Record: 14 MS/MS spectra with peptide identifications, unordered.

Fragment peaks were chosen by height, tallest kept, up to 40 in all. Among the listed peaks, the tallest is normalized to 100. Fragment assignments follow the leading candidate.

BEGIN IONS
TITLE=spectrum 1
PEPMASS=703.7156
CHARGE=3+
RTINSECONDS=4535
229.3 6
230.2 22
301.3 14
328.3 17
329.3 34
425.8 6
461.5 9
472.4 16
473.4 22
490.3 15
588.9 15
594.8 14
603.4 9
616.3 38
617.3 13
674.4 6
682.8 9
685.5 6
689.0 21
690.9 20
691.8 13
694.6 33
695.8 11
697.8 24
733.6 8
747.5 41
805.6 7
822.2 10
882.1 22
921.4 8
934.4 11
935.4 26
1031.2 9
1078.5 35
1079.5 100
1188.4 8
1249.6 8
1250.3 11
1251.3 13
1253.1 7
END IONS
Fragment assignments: {"616.3": "y6+", "1188.4": "y12+", "594.8": "y12++", "425.8": "b5++", "921.4": "b6+", "461.5": "b6++", "588.9": "b9++", "690.9": "b11++", "747.5": "b12++", "882.1": "b15++", "229.3": "y2-NH3+", "697.8": "precursor-H2O+++"}
Suggested sequence: (tmt)-RTYVTAPGTGFLPGDTAR
Posterior probability: 90%
PTMs: a TMT 6/10/11-plex tag on the N-terminus
Theoretical neutral mass: 2108.1217 Da
Protein: tRNA N6-adenosine threonylcarbamoyltransferase (Osgep, Q8BWU5)

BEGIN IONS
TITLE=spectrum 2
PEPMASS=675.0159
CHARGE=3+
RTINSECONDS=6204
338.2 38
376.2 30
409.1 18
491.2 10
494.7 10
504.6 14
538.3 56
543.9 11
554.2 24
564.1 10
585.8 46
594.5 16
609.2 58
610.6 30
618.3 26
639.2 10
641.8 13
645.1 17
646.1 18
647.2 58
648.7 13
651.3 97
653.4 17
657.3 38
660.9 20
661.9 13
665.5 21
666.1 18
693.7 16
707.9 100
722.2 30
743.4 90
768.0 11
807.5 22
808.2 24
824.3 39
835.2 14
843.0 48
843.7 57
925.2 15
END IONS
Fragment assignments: {"338.2": "y2+", "409.1": "y3+", "609.2": "y5+", "722.2": "y6+", "835.2": "y7+", "646.1": "b3+", "651.3": "b9++", "707.9": "b10++", "743.4": "b11++", "808.2": "b12++", "843.7": "b13++", "925.2": "b14++", "585.8": "b8-H2O++", "618.3": "a3+", "538.3": "y4+ or b7++"}
Suggested sequence: (tmt)-WDDQDVSLLLAEAYR
Posterior probability: 99%
PTMs: a TMT 6/10/11-plex tag on the N-terminus
Theoretical neutral mass: 2022.0261 Da
Protein: TBC1 domain family member 22A (Tbc1d22a, Q8R5A6)

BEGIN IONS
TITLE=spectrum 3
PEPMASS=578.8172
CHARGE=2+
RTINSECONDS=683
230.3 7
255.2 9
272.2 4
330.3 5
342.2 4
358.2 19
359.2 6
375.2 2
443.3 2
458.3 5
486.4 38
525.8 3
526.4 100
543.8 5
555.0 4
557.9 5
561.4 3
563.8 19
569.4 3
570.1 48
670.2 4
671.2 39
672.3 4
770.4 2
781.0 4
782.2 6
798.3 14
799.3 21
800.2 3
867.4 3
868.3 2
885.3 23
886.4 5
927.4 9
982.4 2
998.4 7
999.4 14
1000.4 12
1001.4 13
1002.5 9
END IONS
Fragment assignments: {"272.2": "y2+", "671.2": "y6+", "799.3": "y7+", "358.2": "b1+", "486.4": "b2+", "670.2": "b4+", "798.3": "b5+", "885.3": "b6+", "982.4": "b7+", "255.2": "y2-NH3+", "342.2": "y3-NH3+", "782.2": "y7-NH3+", "867.4": "b6-H2O+", "330.3": "a1+", "458.3": "a2+", "770.4": "a5+", "570.1": "precursor-H2O++", "672.3": "y6+ isotope", "800.2": "y7+ isotope", "886.4": "b6+ isotope"}
Suggested sequence: (tmt)-QQPSQSPR
Posterior probability: 99%
PTMs: a TMT 6/10/11-plex tag on the N-terminus
Theoretical neutral mass: 1155.6199 Da
Protein: Zinc phosphodiesterase ELAC protein 2 (Elac2, Q80Y81)

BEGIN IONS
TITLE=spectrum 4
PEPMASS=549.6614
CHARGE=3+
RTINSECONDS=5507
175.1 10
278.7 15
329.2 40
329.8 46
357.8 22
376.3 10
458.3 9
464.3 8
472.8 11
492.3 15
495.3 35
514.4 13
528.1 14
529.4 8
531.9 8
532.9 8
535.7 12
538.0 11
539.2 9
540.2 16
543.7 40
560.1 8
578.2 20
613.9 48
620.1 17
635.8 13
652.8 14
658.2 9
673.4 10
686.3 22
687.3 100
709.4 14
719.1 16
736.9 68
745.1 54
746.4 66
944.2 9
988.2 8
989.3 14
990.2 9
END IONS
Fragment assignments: {"175.1": "y1+", "492.3": "y4+", "620.1": "y5+", "719.1": "y6+", "944.2": "y8+", "472.8": "y8++", "652.8": "y11++", "278.7": "b3++", "514.4": "b7++", "578.2": "b8++", "613.9": "b9++", "687.3": "b10++", "736.9": "b11++", "686.3": "b4-NH3+", "528.1": "a3+", "543.7": "precursor-H2O+++"}
Suggested sequence: (tmt)-LGRFPQVQAFVR
Posterior probability: 99%
PTMs: a TMT 6/10/11-plex tag on the N-terminus
Theoretical neutral mass: 1645.9619 Da
Protein: Selenoprotein F (Selenof, Q9ERR7)

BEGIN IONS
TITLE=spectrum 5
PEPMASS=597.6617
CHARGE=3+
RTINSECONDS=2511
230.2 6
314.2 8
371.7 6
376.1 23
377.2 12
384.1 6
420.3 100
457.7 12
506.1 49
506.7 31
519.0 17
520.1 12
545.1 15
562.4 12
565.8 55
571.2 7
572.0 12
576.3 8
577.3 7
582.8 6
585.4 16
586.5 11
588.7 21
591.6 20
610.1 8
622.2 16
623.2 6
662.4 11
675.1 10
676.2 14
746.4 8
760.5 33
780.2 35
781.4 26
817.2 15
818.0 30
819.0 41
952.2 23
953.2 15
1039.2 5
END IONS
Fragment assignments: {"622.2": "y6+", "780.2": "y8+", "952.2": "y10+", "582.8": "y12++", "314.2": "b4++", "420.3": "b6++", "506.1": "b8++", "585.4": "b10++", "662.4": "b12++", "760.5": "b14++", "675.1": "y7-H2O+", "676.2": "y7-NH3+", "610.1": "b4-NH3+", "576.3": "b10-H2O++", "591.6": "precursor-H2O+++", "623.2": "y6+ isotope", "953.2": "y10+ isotope"}
Suggested sequence: (tmt)-AAVRPDGDSAPGPVPR
Posterior probability: 90%
PTMs: a TMT 6/10/11-plex tag on the N-terminus
Theoretical neutral mass: 1789.9638 Da
Protein: Ribosome biogenesis protein SLX9 homolog (Slx9, P58468)

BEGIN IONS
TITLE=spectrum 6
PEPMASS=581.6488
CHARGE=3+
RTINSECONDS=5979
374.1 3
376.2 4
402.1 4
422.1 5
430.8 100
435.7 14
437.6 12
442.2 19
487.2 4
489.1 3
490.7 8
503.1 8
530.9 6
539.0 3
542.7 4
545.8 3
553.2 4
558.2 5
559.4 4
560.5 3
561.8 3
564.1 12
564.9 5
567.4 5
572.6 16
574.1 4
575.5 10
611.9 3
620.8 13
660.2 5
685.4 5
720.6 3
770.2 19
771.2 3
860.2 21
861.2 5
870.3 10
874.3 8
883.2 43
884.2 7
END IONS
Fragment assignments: {"374.1": "y3+", "503.1": "y4+", "860.2": "y7+", "430.8": "y7++", "487.2": "y8++", "770.2": "b4+", "883.2": "b5+", "442.2": "b5++", "490.7": "b6++", "564.1": "b7++", "620.8": "b8++", "575.5": "precursor-H2O+++", "771.2": "b4+ isotope", "861.2": "y7+ isotope", "884.2": "b5+ isotope"}
Suggested sequence: (tmt)-YTFEIPFLEAQR
Posterior probability: 90%
PTMs: a TMT 6/10/11-plex tag on the N-terminus
Theoretical neutral mass: 1741.9242 Da
Protein: Synaptotagmin-17 (Syt17, Q920M7)

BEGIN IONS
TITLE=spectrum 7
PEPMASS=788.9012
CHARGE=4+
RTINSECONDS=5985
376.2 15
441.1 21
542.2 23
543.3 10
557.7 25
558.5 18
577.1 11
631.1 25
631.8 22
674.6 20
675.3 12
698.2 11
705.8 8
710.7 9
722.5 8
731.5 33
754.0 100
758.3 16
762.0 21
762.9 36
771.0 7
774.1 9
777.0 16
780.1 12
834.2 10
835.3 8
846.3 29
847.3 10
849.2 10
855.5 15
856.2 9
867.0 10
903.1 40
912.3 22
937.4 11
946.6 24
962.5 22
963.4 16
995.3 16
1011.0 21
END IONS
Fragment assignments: {"376.2": "y1+", "731.5": "y11++", "867.0": "y14++", "846.3": "b13++", "903.1": "b14++", "946.6": "b15++", "722.5": "y11-H2O++"}
Suggested sequence: (tmt)-ENYPC(cam)LVDAEGDVISFPPITNSEK(tmt)
Posterior probability: 90%
PTMs: a TMT 6/10/11-plex tag on the N-terminus, carbamidomethylation on C5 and a TMT 6/10/11-plex tag on K24
Theoretical neutral mass: 3151.5789 Da
Protein: Leucine-rich repeat-containing protein 47 (Lrrc47, Q505F5)

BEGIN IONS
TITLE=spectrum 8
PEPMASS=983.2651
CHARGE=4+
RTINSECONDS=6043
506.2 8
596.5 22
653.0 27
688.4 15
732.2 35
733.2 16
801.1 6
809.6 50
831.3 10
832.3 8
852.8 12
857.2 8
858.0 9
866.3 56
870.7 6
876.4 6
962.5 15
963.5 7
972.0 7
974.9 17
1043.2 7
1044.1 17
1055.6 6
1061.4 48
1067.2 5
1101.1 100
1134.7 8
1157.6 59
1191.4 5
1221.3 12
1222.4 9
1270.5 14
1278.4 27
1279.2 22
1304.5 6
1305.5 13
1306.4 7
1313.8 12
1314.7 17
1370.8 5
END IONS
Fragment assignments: {"732.2": "y6+", "1101.1": "y17++", "1157.6": "y18++", "1221.3": "y19++", "1278.4": "y20++", "1313.8": "y21++", "506.2": "b2+", "831.3": "b5+", "962.5": "b6+", "1191.4": "b9+", "1304.5": "b10+", "688.4": "b11++", "733.2": "y6+ isotope", "963.5": "b6+ isotope"}
Suggested sequence: (tmt)-YLPEVMGDGLANQINNPEVEVDITK(tmt)PDMTIR
Posterior probability: 90%
PTMs: a TMT 6/10/11-plex tag on the N-terminus and a TMT 6/10/11-plex tag on K25
Theoretical neutral mass: 3929.0320 Da
Protein: Glypican-1 (Gpc1, Q9QZF2)

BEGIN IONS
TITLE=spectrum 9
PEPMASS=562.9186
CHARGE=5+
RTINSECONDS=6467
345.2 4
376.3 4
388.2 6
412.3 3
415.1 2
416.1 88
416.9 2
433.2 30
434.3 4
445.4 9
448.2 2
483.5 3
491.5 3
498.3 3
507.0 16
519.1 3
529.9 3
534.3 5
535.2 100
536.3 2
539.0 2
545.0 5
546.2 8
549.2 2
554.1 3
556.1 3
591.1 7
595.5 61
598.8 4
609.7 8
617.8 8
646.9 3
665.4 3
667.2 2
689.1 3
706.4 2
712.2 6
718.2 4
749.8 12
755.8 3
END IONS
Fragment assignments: {"376.3": "y1+", "433.2": "y2+", "434.3": "y2+ isotope"}
Suggested sequence: (tmt)-HLVMGDIPAAVNAFQEAASLLGK(tmt)
Posterior probability: 90%
PTMs: a TMT 6/10/11-plex tag on the N-terminus and a TMT 6/10/11-plex tag on K23
Theoretical neutral mass: 2809.5566 Da
Protein: Nuclear autoantigenic sperm protein (Nasp, Q99MD9)

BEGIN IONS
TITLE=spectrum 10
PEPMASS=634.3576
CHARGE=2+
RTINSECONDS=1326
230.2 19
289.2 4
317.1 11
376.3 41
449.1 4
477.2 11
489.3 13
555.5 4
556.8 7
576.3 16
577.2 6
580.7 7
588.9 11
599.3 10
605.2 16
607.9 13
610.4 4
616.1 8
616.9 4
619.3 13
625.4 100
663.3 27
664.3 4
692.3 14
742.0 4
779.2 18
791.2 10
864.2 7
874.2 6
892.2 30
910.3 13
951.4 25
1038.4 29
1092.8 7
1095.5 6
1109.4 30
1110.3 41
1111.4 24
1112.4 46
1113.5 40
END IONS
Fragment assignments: {"376.3": "y1+", "489.3": "y2+", "576.3": "y3+", "663.3": "y4+", "951.4": "y6+", "317.1": "b1+", "477.2": "b2+", "605.2": "b3+", "692.3": "b4+", "779.2": "b5+", "892.2": "b6+", "874.2": "b6-H2O+", "289.2": "a1+", "449.1": "a2+", "625.4": "precursor-H2O++", "664.3": "y4+ isotope"}
Suggested sequence: (tmt)-SC(cam)QSSIK(tmt)
Posterior probability: 95%
PTMs: a TMT 6/10/11-plex tag on the N-terminus, carbamidomethylation on C2 and a TMT 6/10/11-plex tag on K7
Theoretical neutral mass: 1266.7008 Da

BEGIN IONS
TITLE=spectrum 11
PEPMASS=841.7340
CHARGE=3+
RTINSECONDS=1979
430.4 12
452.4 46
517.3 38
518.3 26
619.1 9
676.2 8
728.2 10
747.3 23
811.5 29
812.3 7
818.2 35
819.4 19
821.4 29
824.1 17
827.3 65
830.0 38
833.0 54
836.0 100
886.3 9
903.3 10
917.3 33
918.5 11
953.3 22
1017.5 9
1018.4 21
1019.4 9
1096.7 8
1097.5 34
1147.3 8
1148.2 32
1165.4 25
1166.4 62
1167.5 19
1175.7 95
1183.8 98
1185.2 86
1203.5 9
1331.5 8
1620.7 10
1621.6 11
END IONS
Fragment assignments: {"430.4": "y3+", "903.3": "y8+", "452.4": "y8++", "953.3": "y18++", "619.1": "b3+", "676.2": "b4+", "747.3": "b5+", "818.2": "b6+", "917.3": "b7+", "1018.4": "b8+", "1203.5": "b10+", "1331.5": "b11+", "1620.7": "b13+", "728.2": "y6-NH3+", "886.3": "y8-NH3+", "836.0": "precursor-H2O+++", "1019.4": "b8+ isotope", "1621.6": "b13+ isotope"}
Suggested sequence: (tmt)-TC(cam)QGAAVTGQQC(cam)EGTGEEVRR
Posterior probability: 99%
PTMs: a TMT 6/10/11-plex tag on the N-terminus, carbamidomethylation on C2 and carbamidomethylation on C12
Theoretical neutral mass: 2522.1805 Da
Protein: Adhesion G protein-coupled receptor B3 (Adgrb3, Q80ZF8)

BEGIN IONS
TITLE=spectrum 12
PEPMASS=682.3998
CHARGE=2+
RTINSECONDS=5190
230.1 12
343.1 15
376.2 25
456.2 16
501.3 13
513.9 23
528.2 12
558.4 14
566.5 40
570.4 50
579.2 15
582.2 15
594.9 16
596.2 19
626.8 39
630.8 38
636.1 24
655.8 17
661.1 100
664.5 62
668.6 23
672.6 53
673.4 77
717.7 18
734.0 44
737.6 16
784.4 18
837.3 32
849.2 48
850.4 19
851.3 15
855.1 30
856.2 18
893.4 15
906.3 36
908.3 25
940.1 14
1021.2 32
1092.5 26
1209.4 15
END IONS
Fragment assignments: {"734.0": "y5+", "908.3": "y7+", "1021.2": "y8+", "343.1": "b1+", "456.2": "b2+", "906.3": "b6+", "1092.5": "b7+", "673.4": "precursor-H2O++"}
Suggested sequence: (tmt)-LLSSYLWPR
Posterior probability: 95%
PTMs: a TMT 6/10/11-plex tag on the N-terminus
Theoretical neutral mass: 1362.7863 Da
Protein: ATP-binding cassette sub-family B member 6 (Abcb6, Q9DC29)

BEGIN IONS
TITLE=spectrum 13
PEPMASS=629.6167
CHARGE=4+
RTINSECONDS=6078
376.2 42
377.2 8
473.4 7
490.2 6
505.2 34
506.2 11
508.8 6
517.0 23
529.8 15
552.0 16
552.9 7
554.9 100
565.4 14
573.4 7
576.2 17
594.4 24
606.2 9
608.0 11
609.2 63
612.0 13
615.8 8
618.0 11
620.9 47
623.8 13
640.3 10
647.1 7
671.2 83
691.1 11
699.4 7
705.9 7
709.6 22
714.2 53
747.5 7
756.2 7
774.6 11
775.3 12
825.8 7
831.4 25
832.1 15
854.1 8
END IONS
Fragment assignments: {"376.2": "y1+", "505.2": "y2+", "576.2": "y3+", "691.1": "y4+", "709.6": "b9++", "775.3": "b10++", "831.4": "b11++", "854.1": "y5+ or y13-H2O++", "377.2": "y1+ isotope", "506.2": "y2+ isotope"}
Suggested sequence: (tmt)-K(tmt)FGVVTEVVMIYDAEK(tmt)
Posterior probability: 90%
PTMs: a TMT 6/10/11-plex tag on the N-terminus, a TMT 6/10/11-plex tag on K1 and a TMT 6/10/11-plex tag on K16
Theoretical neutral mass: 2514.4376 Da
Protein: DAZ-associated protein 1 (Dazap1, Q9JII5)

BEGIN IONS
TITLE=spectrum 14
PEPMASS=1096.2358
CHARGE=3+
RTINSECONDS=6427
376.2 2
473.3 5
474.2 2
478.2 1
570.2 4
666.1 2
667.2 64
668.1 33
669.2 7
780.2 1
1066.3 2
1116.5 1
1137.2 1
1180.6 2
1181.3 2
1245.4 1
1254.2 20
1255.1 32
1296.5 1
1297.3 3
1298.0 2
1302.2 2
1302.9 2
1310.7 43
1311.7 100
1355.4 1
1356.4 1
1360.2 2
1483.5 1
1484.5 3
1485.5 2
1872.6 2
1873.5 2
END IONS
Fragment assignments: {"473.3": "y2+", "570.2": "y3+", "667.2": "y4+", "478.2": "b2+", "1254.2": "b18++", "1310.7": "b19++", "1298.0": "y19-H2O++", "668.1": "y4+ isotope"}
Suggested sequence: (tmt)-TFPVQEYFLEDC(cam)IQMTQFIPPPK(tmt)
Posterior probability: 90%
PTMs: a TMT 6/10/11-plex tag on the N-terminus, carbamidomethylation on C12 and a TMT 6/10/11-plex tag on K23
Theoretical neutral mass: 3285.6860 Da
Protein: ATP-dependent RNA helicase A (Dhx9, O70133)

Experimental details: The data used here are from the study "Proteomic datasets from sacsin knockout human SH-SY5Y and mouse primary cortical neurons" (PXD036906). Sample source (organism): Mus musculus. For digestion, trypsin was used. The method of fragmentation was CID. Fragments were measured at unit resolution, so match them within 0.5 m/z.